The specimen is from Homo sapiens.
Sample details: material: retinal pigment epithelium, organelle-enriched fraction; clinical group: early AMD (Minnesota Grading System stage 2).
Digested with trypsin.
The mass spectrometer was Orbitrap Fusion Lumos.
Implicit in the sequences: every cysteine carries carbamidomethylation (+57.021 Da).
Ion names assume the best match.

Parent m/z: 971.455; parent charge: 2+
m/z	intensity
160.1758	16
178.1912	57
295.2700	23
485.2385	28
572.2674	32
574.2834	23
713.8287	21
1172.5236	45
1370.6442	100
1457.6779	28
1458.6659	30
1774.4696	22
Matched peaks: {"y5": 574.2834, "y13": 1370.6442, "y14 +S": 1457.6779, "b5": 485.2385, "b6 +S": 572.2674}
Interpretation: SPTAQSPTPSVEADSPDQK
Match confidence: 60%
Could also be: none